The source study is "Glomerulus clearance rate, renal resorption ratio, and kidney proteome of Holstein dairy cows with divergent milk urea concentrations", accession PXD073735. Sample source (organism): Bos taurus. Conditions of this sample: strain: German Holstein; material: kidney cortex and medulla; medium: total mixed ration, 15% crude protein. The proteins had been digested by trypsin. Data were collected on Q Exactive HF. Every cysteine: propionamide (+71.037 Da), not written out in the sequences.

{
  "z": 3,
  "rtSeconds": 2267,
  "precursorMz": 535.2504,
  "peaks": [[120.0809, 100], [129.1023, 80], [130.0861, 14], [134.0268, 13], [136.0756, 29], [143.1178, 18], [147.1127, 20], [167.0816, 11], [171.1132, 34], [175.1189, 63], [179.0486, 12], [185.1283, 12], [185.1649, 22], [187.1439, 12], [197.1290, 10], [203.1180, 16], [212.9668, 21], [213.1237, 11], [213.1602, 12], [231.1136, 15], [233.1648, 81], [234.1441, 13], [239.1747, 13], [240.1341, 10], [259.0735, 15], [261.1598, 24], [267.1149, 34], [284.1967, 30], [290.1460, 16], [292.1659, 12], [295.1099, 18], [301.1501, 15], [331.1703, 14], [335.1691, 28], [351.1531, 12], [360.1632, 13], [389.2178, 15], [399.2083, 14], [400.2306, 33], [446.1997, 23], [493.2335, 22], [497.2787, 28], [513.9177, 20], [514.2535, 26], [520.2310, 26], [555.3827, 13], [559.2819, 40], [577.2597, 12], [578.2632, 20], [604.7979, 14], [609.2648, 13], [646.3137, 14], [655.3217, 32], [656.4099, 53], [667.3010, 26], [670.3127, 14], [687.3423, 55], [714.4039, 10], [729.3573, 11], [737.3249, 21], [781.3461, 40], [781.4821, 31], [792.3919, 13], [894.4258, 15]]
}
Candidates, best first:
1. M(ox)FTGEKINFTEDR: firm, 99%
Modified residues: oxidation on M1
Precursor mass error: -3.4 ppm
Intensity explained: 30%
Bonds covered: 8 of 12
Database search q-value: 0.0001
Organism: Bos taurus
Observed mass: 1602.729 Da
Peak labels: 175.1189: y1, 290.1460: y2, 520.2310: y4, 667.3010: y5, 781.3461: y6, 894.4258: y7, 604.7979: y10^2, 655.3217: y11^2, 295.1099: b2, 646.3137: y11-H2O^2, 231.1136: b2-CH4SO, 267.1149: a2, 513.9177: p-CH4SO^3, 120.0809: immonium F, 514.2535: p-CH4SO^3 iso1